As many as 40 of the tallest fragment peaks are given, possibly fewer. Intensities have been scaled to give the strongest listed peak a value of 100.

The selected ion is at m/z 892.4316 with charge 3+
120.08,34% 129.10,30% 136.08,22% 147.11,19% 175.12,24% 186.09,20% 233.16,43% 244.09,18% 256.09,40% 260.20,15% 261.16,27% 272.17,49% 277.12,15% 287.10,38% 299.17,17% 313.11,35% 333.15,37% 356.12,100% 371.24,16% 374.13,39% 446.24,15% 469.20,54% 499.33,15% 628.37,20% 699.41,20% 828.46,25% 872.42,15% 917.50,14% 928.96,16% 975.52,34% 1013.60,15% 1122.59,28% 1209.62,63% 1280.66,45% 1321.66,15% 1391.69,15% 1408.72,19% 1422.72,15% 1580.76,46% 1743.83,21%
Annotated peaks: 175.12 (y1 +R), 272.17 (y2 +P), 371.24 (y3 +V), 499.33 (y4 +K), 628.37 (y5 +E), 699.41 (y6 +A), 828.46 (y7 +E), 975.52 (y8 +F), 1122.59 (y9 +F), 1209.62 (y10 +S), 1280.66 (y11 +A), 1408.72 (y12 +Q), 1580.76 (y14 +GD), 1743.83 (y15 +Y), 872.42 (y15²⁺), 928.96 (y16²⁺ +L), 287.10 (b3 +(+43.01)-GGE), 374.13 (b4 +S), 1391.69 (y12-NH3), 356.12 (b4-H2O), 469.20 (b5-H2O), 186.09 (internal-GQ), 233.16 (internal-IF-CO), 244.09 (internal-DQ), 261.16 (internal-IF), 277.12 (internal-FE), 299.17 (internal-GQL), 333.15 (internal-FGQ), 446.24 (internal-IFGQ), 120.08 (imm. F), 136.08 (imm. Y)
Possible peptides:
#1 (+43.01)-GGESIFGQLYGDQASFFEAEKVPR [99%]
Modified residues: carbamylation on the N-terminus | Chemical formula: C120H175N31O39 | Error: +2.5 ppm | Explained intensity: 83% | Neutral mass: 2674.273 Da | Order not shown by the fragments: G1-E3, I5-Q8, G11-D12

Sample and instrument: Sample organism: Homo sapiens. Experimental condition: clinical group: histologically normal; time: fetal; material: testis; extract: basic reversed-phase peptide fractionation; method: basic reversed-phase fractionation, LTQ Orbitrap Elite; fraction: 27. Peptides were generated by digestion with trypsin. Fragmentation mode: HCD.